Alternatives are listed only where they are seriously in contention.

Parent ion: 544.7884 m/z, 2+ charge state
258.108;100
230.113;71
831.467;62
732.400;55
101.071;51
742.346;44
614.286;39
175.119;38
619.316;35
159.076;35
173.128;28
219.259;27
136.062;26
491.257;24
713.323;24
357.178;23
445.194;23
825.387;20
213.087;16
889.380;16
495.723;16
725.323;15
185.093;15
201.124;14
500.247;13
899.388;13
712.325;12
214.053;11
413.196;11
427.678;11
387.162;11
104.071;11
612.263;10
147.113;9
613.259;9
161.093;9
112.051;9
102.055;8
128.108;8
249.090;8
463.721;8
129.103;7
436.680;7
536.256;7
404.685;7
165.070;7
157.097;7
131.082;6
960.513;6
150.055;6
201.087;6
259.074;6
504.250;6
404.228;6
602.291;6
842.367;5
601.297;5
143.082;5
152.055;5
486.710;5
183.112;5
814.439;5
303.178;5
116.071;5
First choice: [+57.0215]-AEVLQSTQR
Estimated confidence: medium, 80%
Alternatives: AE[+57.0215]VLQSTQR [very low, 5%]
These differ only in where the modification sits.
Protein match: Protein PRRC2C (PRRC2C, Q9Y520)
Organism: Homo sapiens
Peaks accounted for (top candidate):
175.119,y1
303.178,y2
404.228,y3
491.257,y4
619.316,y5
732.400,y6
831.467,y7
960.513,y8
258.108,b2
357.178,b3
602.291,y5-NH3
814.439,y7-NH3
101.071,a1
230.113,a2
102.055,imm(E)

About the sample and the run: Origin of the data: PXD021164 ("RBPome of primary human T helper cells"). Derived from Homo sapiens. Sample details: material: CD4+ T helper cells (TH0 culture); treatment: UV crosslinking; extract: oligo-dT RNA interactome capture eluate, RNase treated. Digestion enzyme: trypsin. Recorded with HCD fragmentation (instrument: Q Exactive HF).